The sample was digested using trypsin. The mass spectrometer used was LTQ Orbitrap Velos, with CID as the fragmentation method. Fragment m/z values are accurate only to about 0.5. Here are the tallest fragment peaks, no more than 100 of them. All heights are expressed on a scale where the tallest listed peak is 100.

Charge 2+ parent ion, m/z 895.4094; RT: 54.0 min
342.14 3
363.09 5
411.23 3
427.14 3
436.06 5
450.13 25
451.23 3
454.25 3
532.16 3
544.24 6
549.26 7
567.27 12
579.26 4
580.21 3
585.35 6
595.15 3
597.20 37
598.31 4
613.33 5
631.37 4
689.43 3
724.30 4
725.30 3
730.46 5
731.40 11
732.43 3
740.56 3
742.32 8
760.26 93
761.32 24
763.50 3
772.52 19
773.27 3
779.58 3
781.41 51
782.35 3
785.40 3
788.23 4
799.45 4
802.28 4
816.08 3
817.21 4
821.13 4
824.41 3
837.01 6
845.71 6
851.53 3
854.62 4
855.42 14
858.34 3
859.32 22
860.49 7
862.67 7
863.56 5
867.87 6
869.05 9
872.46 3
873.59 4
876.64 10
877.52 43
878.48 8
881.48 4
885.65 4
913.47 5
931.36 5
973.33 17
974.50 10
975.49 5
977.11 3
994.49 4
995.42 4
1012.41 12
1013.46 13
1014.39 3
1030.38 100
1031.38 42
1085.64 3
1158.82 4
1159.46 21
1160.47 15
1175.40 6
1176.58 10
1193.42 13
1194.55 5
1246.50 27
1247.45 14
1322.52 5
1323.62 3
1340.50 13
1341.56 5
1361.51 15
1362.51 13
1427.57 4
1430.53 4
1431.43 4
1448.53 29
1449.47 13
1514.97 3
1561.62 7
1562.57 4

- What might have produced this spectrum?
  VELSDSEGNVYFSSEK
Estimated confidence: near certain
Not ruled out: none close

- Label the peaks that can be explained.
  1030.38 [y9], 760.26 [y6 or b7], 781.41 [y14^2], 1031.38 [y9 iso1], 597.20 [y5], 1448.53 [y13], 1246.50 [y11], 450.13 [y4], 859.32 [y7], 1159.46 [y10], 973.33 [y8], 1361.51 [y12], 1160.47 [y10 iso1], 1247.45 [y11 iso1], 1449.47 [y13 iso1], 1193.42 [b11], 1013.46 [y9-NH3 or b10-NH3], 1340.50 [b12], 1362.51 [y12 iso1], 1012.41 [b10-H2O or y9-H2O], 974.50 [y8 iso1], 742.32 [b7-H2O or y6-H2O], 1561.62 [y14], 860.49 [y7 iso1], 544.24 [b5], 1175.40 [b11-H2O], 1341.56 [b12 iso1], 363.09 [y3], 1322.52 [b12-H2O], 1194.55 [b11 iso1], 931.36 [b9], 613.33 [b6-H2O], 598.31 [y5 iso1], 1427.57 [b13], 817.21 [b8], 1562.57 [y14 iso1], 1430.53 [y13-H2O], 579.26 [y5-H2O], 342.14 [b3], 451.23 [y4 iso1], 411.23 [b4-H2O]

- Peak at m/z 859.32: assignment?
  That's y7 at m/z 859.32, in other words the last 7 residues (VYFSSEK), charge 1+.